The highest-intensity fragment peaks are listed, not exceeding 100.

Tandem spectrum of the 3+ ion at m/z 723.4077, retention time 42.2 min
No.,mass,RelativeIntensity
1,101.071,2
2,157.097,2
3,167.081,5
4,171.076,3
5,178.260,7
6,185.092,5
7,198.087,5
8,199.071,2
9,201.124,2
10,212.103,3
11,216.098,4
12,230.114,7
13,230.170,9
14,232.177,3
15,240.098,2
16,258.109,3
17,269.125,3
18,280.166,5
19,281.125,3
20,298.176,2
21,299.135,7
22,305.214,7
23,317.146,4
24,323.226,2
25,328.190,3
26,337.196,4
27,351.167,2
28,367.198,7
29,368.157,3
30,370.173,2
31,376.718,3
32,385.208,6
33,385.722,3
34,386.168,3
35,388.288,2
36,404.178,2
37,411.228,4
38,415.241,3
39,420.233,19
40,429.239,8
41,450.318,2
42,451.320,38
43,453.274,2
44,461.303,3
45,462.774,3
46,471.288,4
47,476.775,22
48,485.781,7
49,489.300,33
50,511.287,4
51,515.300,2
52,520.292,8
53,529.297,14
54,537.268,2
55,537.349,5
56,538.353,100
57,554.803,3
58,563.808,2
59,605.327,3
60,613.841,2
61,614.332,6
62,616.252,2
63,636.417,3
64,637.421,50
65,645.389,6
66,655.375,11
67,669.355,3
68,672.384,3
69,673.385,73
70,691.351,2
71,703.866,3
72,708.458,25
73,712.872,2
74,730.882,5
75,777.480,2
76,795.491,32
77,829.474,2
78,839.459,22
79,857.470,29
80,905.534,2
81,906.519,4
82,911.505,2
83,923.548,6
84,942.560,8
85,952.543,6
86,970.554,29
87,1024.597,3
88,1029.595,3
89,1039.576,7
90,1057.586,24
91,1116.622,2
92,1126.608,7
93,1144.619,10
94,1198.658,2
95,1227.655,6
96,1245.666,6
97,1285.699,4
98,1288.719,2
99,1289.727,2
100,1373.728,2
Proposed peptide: (tmtpro)-PSPSPSLSSTQSAVSK(tmtpro) (near certain)
Modified residues: a TMTpro tag on the N-terminus and a TMTpro tag on K16; Explained intensity: 74%; Cleavages seen: 12 of 15; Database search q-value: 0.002; Protein: NADH dehydrogenase [ubiquinone] iron-sulfur protein 7, mitochondrial (Ndufs7, Q9DC70); Location: 38-53; Organism: Mus musculus; Observed mass: 2167.201 Da; Order taken from the database: P1-S2, P3-S4, P5-S6
Assigned peaks: y1 at 451.320; y2 at 538.353; y3 at 637.421; y4 at 708.458; y5 at 795.491; y6 at 923.548; y7 at 1024.597; y9 at 1198.658; b2 at 489.300; b4 at 673.385; b6 at 857.470; b7 at 970.554; b8 at 1057.586; b9 at 1144.619; b10 at 1245.666; b11 at 1373.728; y5-18 at 777.480; y6-18 at 905.534; y6-17 at 906.519; y6-18^2 at 453.274; b2-18 at 471.288; b4-18 at 655.375; b6-18 at 839.459; b7-18 at 952.543; b8-18 at 1039.576; b9-18 at 1126.608; b10-18 at 1227.655; a2 at 461.303; a4 at 645.389; a6 at 829.474; a7 at 942.560; a8 at 1029.595; a9 at 1116.622; internal SP-28 at 157.097; internal SP-18 at 167.081; internal SP at 185.092; internal QS-18 at 198.087; internal SL at 201.124; internal TQ-18 at 212.103; internal QS at 216.098; internal TQ at 230.114; internal PSL-18 at 280.166; internal PSL at 298.176; internal STQ-18 at 299.135; internal STQ at 317.146; internal SPSL at 385.208; internal SSTQ at 404.178; Q immonium at 101.071; cleaved tag at 305.214

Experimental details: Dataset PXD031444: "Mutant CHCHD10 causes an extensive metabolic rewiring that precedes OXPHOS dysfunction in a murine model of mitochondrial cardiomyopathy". Biological source: Mus musculus. Experimental condition: material: heart. Enzyme: trypsin. Mass spectrometer Orbitrap Fusion Lumos, fragmentation HCD.